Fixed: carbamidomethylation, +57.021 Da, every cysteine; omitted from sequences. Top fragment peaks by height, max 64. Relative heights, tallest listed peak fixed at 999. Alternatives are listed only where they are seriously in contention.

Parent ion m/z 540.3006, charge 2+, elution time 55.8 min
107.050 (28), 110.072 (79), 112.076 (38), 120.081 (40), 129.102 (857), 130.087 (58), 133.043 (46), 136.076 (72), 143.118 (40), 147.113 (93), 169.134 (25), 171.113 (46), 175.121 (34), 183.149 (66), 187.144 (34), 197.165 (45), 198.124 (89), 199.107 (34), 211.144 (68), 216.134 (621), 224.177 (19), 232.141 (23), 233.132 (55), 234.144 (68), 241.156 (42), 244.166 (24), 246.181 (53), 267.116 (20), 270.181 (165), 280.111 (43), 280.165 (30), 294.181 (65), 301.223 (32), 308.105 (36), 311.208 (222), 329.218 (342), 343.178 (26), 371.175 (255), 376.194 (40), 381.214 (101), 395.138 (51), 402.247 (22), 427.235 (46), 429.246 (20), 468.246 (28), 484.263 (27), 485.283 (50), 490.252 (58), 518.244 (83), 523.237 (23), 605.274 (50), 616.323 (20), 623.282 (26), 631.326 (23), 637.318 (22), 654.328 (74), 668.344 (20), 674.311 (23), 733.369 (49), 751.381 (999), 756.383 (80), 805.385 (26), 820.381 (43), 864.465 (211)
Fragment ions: y6 = 751.381; y1-H2O = 129.102; b2 = 216.134; b3 = 329.218; int(PLC) = 371.175; b3-H2O = 311.208; y7 = 864.465; b5 2+ = 270.181; y3 = 381.214; y1 = 147.113; b2-H2O = 198.124; int(PLCF) = 518.244; y5 = 654.328; int(IP) = 211.144; y2 = 234.144; int(IP-CO) = 183.149; y1-NH3 = 130.087; int(CFS) = 395.138; int(PLCFS) = 605.274; y6-H2O = 733.369; imm. C(cam) = 133.043; int(CF-CO) = 280.111; imm. F = 120.081; y6 2+ = 376.194; int(CF) = 308.105; b2-NH3 = 199.107; a3 = 301.223; y4-H2O = 523.237
Best match: SKIPLCFSK (confidence 99%)
Modified residues: only the fixed ones
Formula: C49H82N12O13S
Monoisotopic mass: 1078.5845 Da
Share of listed intensity explained: 78%
Bond coverage: 7 of 8
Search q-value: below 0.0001
Taxon: Helicobacter cinaedi
Precursor neutral mass: 1078.587 Da
Order not shown by the fragments: S1-K2

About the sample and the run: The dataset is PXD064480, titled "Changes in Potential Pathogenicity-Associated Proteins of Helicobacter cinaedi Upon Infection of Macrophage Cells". The specimen is from Helicobacter cinaedi CCUG 18818 = ATCC BAA-847. The sample: strain: ATCC BAA-847. Digested with trypsin. Source instrument: Q Exactive HF.